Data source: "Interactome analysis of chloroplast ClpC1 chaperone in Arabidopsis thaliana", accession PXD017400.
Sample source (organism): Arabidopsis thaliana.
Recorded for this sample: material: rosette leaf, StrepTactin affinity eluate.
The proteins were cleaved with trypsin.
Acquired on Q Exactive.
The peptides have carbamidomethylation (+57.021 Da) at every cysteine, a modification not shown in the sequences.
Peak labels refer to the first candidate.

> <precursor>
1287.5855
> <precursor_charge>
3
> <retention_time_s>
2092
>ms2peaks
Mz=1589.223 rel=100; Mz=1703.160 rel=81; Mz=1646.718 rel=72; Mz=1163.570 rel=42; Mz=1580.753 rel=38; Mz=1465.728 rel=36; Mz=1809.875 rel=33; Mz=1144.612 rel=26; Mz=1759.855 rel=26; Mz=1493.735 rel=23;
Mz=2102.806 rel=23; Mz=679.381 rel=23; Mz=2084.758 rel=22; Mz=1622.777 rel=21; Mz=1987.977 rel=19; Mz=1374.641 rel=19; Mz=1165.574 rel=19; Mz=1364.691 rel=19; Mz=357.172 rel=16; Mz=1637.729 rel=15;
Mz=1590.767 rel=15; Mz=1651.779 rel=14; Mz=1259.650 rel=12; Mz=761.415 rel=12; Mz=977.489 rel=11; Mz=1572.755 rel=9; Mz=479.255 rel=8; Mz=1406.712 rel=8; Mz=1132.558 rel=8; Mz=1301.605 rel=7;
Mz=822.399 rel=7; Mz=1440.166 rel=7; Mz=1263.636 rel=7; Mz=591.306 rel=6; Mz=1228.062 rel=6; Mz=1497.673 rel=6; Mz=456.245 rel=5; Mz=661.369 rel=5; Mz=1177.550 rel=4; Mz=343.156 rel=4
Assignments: y10 at 1144.612 | y11 at 1259.650 | y12 at 1406.712 | y13 at 1493.735 | y14 at 1622.777 | y15 at 1759.855 | y17 at 1987.977 | y23++ at 1374.641 | y27++ at 1589.223 | y28++ at 1646.718 | b3 at 357.172 | b4 at 456.245 | y28-H2O++ at 1637.729
Peptide candidates:
#1 LNEVLDGQDEFFTSYDEVHESFDAMGLQENLLR 90%
Modifications: none | Chemical formula: C169H250N42O60S | Theoretical neutral mass: 3859.7523 Da | Mass error: -4.6 ppm | Cleavages seen: 12 of 32 | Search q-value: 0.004 | Neutral mass: 3859.735 Da